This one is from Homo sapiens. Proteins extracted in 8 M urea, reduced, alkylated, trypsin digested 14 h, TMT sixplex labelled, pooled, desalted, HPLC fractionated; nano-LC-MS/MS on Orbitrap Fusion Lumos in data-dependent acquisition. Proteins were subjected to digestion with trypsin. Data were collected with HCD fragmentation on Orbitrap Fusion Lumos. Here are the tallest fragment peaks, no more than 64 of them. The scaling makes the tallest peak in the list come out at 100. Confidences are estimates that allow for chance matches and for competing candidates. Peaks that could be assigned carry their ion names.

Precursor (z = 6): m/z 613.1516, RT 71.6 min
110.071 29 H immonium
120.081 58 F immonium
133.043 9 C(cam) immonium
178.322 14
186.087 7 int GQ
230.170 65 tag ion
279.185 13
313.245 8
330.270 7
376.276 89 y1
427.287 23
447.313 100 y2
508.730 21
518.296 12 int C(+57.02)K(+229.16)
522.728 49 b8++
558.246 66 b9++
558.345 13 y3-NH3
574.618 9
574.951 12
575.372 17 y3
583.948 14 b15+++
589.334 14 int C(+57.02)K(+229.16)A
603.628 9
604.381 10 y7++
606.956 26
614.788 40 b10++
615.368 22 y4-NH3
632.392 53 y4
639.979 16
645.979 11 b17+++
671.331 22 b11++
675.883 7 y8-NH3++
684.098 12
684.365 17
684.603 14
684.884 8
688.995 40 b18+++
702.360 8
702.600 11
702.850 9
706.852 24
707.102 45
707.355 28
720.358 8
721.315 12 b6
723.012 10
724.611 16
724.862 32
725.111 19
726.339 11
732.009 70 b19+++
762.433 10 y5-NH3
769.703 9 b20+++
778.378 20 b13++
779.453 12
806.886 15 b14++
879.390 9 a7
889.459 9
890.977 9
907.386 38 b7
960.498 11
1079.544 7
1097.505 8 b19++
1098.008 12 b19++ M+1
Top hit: RC(+57.02)EAFGWHAIIVDGHSVEELC(+57.02)K(+229.16)AFGQAK(+229.16), probability 0.99
Modifications: carbamidomethylation on C2, carbamidomethylation on C21, a TMT 6/10/11-plex tag on K22 and a TMT 6/10/11-plex tag on K28
Calculated mass: 3672.8699 Da
Backbone bonds with an ion: 18 of 27
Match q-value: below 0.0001
Source protein: Transketolase (TKT, P29401)
Residues whose order the peaks leave open: R1-G6, V12-D13, S16-V17, K22-F24